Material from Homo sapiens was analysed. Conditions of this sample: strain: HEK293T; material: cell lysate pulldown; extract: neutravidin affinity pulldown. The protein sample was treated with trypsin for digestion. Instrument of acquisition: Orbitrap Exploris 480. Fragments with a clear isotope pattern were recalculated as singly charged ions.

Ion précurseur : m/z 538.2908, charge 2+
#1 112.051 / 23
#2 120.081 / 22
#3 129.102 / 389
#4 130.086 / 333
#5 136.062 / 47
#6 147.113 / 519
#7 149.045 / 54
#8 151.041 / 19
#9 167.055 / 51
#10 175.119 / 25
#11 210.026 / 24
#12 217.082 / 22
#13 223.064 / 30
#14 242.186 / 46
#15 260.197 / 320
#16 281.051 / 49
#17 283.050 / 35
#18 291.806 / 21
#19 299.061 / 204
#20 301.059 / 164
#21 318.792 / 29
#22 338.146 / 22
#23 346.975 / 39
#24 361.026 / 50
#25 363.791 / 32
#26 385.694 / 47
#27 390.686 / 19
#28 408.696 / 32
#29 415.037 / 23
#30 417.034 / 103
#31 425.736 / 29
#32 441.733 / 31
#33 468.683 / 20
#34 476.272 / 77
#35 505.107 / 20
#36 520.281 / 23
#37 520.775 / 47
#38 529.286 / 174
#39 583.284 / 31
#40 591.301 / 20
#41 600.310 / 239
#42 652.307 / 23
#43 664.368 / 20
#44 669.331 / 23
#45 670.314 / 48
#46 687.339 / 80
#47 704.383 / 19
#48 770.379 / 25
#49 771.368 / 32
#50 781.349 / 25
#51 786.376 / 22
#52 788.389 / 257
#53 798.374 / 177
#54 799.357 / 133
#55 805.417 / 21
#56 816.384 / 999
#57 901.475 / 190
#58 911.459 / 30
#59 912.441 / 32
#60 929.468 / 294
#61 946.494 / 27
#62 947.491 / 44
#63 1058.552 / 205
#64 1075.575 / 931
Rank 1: QSRLDSELK
Confidence: 0.99
Other possibilities: none
Modified residues: none
Elemental formula: C44H78N14O17
Mass error: +0.1 ppm
Share of listed intensity explained: 76%
Cleavages seen: 6 of 8
Protein: Keratin, type II cytoskeletal 1 (KRT1, P04264)
Taxon: Homo sapiens
Precursor neutral mass: 1074.567 Da
Order not fixed by the main ion series: Q1-R3
Fragment matches:
y1+: 147.113
y2+: 260.197
y4+: 476.272
y5+: 591.301
y6+: 704.383
b5+: 600.310
b6+: 687.339
b7+: 816.384
b7++: 408.696
b8+: 929.468
y1-H2O+: 129.102
y1-NH3+: 130.086
y2-H2O+: 242.186
b5-NH3+: 583.284
b6-H2O+: 669.331
b6-NH3+: 670.314
b7-H2O+: 798.374
b7-NH3+: 799.357
b8-H2O+: 911.459
b8-NH3+: 912.441
a7+: 788.389
a8+: 901.475
precursor-H2O++: 529.286
precursor+: 1075.575
internal-SE: 217.082